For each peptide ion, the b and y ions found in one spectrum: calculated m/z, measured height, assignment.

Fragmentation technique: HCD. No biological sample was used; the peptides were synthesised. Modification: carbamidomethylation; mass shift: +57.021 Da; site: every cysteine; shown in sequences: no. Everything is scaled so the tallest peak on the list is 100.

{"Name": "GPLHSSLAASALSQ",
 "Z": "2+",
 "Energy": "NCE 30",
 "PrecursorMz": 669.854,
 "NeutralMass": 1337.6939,
 "mz": [147.076, 155.081, 234.108, 268.166, 347.193, 382.208, 405.224, 417.727, 418.230, 461.243, 492.257, 496.762, 505.262, 553.304, 576.299, 579.289, 596.820, 647.336, 692.373, 763.410, 834.447, 921.479, 992.516, 1105.600, 1192.632],
 "intensity": [66, 2, 100, 1, 12, 2, 5, 3, 3, 8, 4, 11, 3, 2, 3, 4, 5, 2, 10, 17, 16, 14, 41, 37, 12],
 "annotation": ["y(1)", "b(2)", "y(2)", "b(3)", "y(3)", "b(8) 2+", "b(4)", "b(9) 2+", "y(4)", "b(10) 2+", "b(5)", "b(11) 2+", "y(5)", "b(12) 2+", "y(6)", "b(6)", "b(13) 2+", "y(7)", "b(7)", "b(8)", "b(9)", "b(10)", "b(11)", "b(12)", "b(13)"]}

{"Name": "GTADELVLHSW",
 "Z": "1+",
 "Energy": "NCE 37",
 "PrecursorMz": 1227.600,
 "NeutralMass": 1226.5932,
 "mz": [292.129, 345.140, 429.188, 474.183, 587.267, 686.336],
 "intensity": [39, 31, 100, 41, 62, 54],
 "annotation": ["y(2)", "b(4)", "y(3)", "b(5)", "b(6)", "b(7)"]}

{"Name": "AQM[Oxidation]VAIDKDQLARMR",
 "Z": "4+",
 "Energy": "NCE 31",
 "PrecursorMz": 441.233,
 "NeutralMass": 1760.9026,
 "mz": [175.119, 200.103, 267.152, 306.159, 323.694, 339.859, 347.138, 378.201, 387.724, 415.896, 437.229, 439.575, 445.237, 446.207, 462.261, 472.598, 486.257, 509.285, 517.244, 521.610, 533.298, 558.771, 564.296, 566.798, 623.340, 658.859, 708.393, 774.440, 781.911],
 "intensity": [16, 25, 2, 2, 3, 10, 7, 12, 50, 18, 2, 41, 41, 5, 15, 23, 1, 62, 5, 27, 2, 5, 2, 100, 58, 92, 22, 2, 1],
 "annotation": ["y(1)", "b(2)", "y(4) 2+", "y(2)", "y(5) 2+", "y(8) 3+", "b(3)", "y(9) 3+", "y(6) 2+", "y(10) 3+", "b(8) 2+", "y(11) 3+", "y(7) 2+", "b(4)", "y(3)", "y(12) 3+", "b(13) 3+", "y(8) 2+", "b(5)", "y(13) 3+", "y(4)", "b(10) 2+", "y(14) 3+", "y(9) 2+", "y(10) 2+", "y(11) 2+", "y(12) 2+", "y(6)", "y(13) 2+"]}

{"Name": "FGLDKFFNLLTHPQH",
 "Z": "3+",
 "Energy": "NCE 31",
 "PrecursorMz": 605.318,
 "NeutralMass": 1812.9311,
 "mz": [156.077, 205.097, 259.627, 284.135, 310.151, 318.181, 366.693, 381.188, 423.235, 433.208, 485.245, 518.247, 541.787, 553.791, 561.303, 619.295, 627.325, 691.372, 708.372, 717.382, 732.379, 748.886, 805.428, 829.938, 833.939, 845.463, 855.440, 959.506, 969.483, 1082.567, 1106.574],
 "intensity": [75, 28, 15, 5, 12, 6, 9, 100, 5, 15, 12, 14, 8, 5, 12, 56, 6, 13, 14, 5, 35, 13, 9, 10, 20, 12, 7, 6, 29, 20, 10],
 "annotation": ["y(1)", "b(2)", "y(4) 2+", "y(2)", "y(5) 2+", "b(3)", "y(6) 2+", "y(3)", "y(7) 2+", "b(4)", "b(8) 2+", "y(4)", "b(9) 2+", "y(9) 2+", "b(5)", "y(5)", "y(10) 2+", "y(11) 2+", "b(6)", "b(12) 2+", "y(6)", "y(12) 2+", "y(13) 2+", "b(14) 2+", "y(14) 2+", "y(7)", "b(7)", "y(8)", "b(8)", "b(9)", "y(9)"]}

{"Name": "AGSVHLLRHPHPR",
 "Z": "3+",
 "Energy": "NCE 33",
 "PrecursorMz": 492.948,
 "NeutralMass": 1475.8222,
 "mz": [129.066, 175.119, 205.119, 216.098, 253.645, 272.172, 315.166, 322.175, 400.225, 409.231, 417.751, 452.225, 456.767, 486.280, 506.283, 513.309, 565.309, 581.839, 603.336, 631.373, 643.342, 674.889, 678.393, 703.400, 834.494, 971.553],
 "intensity": [7, 9, 2, 13, 18, 12, 1, 3, 7, 5, 4, 6, 24, 4, 24, 54, 3, 100, 2, 22, 8, 32, 1, 37, 4, 6],
 "annotation": ["b(2)", "y(1)", "y(3) 2+", "b(3)", "y(4) 2+", "y(2)", "b(4)", "y(5) 2+", "y(6) 2+", "y(3)", "b(8) 2+", "b(5)", "y(7) 2+", "b(9) 2+", "y(4)", "y(8) 2+", "b(6)", "y(9) 2+", "b(11) 2+", "y(10) 2+", "y(5)", "y(11) 2+", "b(7)", "y(12) 2+", "b(8)", "b(9)"]}